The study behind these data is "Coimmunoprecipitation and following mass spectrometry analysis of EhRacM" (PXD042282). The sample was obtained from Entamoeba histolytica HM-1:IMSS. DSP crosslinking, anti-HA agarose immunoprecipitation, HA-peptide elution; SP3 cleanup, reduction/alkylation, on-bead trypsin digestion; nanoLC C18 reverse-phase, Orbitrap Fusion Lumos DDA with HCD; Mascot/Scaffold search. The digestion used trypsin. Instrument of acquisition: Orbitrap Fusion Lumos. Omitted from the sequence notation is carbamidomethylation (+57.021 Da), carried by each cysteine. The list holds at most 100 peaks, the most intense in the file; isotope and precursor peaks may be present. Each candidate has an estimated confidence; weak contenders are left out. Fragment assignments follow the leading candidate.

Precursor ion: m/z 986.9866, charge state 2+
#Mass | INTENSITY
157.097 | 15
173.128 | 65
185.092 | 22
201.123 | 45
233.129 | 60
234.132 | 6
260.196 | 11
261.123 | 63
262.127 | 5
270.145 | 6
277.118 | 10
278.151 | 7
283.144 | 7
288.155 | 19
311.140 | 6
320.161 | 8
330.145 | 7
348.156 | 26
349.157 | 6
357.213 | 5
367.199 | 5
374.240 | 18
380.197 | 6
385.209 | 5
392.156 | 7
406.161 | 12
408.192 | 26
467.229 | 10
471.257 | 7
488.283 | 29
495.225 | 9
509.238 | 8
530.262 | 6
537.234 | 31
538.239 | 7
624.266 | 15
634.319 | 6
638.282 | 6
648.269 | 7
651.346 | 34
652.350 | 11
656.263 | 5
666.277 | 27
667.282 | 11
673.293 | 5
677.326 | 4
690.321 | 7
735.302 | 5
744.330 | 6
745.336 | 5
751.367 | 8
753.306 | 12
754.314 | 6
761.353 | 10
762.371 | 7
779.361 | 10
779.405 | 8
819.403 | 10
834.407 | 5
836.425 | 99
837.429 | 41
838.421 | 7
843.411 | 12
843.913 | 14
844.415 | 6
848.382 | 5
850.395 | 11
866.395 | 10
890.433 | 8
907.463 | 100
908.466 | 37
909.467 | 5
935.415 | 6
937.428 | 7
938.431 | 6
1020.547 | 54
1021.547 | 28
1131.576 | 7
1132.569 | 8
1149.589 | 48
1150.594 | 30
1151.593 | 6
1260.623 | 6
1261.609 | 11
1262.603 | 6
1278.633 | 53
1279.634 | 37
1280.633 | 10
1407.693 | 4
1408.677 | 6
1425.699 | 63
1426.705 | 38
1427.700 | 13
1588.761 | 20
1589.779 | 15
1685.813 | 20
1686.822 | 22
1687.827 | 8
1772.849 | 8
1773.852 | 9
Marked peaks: internal SP-CO (157.097); a2 (173.128); internal SP (185.092); b2 (201.123); internal PY-CO (233.129); internal PY-CO iso1 (234.132); y2 (260.196); internal PY (261.123); internal PY iso1 (262.127); b3-H2O (270.145); internal FE (277.118); internal YF-CO (283.144); b3 (288.155); internal YF (311.140); internal SPY-H2O (330.145); internal SPY (348.156); internal SPY iso1 (349.157); y3-NH3 (357.213); b4-H2O (367.199); y3 (374.240); b4 (385.209); internal YNN (392.156); internal FEE (406.161); internal PYF (408.192); y4-NH3 (471.257); y4 (488.283); internal SPYF (495.225); b5-H2O (530.262); internal PYFE (537.234); internal PYFE iso1 (538.239); y5-NH3 (634.319); y5 (651.346); y5 iso1 (652.350); internal PYFEE (666.277); internal PYFEE iso1 (667.282); b6-H2O (677.326); y6-NH3 (762.371); internal PYFEEL (779.361); y6 (779.405); y7-NH3 (819.403); y14-H2O(2+) (834.407); y7 (836.425); y7 iso1 (837.429); y14(2+) (843.411); y14(2+) iso1 (843.913); y14(2+) iso2 (844.415); y8-NH3 (890.433); y8 (907.463); y8 iso1 (908.466); y8 iso2 (909.467); b8-H2O (935.415); y9 (1020.547); y9 iso1 (1021.547); y10-H2O (1131.576); y10-NH3 (1132.569); y10 (1149.589); y10 iso1 (1150.594); y10 iso2 (1151.593); y11-H2O (1260.623); y11-NH3 (1261.609); y11-NH3 iso1 (1262.603); y11 (1278.633); y11 iso1 (1279.634); y11 iso2 (1280.633); y12-H2O (1407.693); y12-NH3 (1408.677); y12 (1425.699); y12 iso1 (1426.705); y12 iso2 (1427.700); y13 (1588.761); y14 (1685.813); y14 iso1 (1686.822); y14 iso2 (1687.827); y15 (1772.849); y15 iso1 (1773.852)
Call: SISPYFEELAGQYNNIK (confident, 99%)
Mods: none
Chemical formula: C90H133N21O29
Precursor error: +0.4 ppm
Matched intensity: 89%
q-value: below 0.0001
Organism: Entamoeba histolytica
Measured neutral mass: 1971.959 Da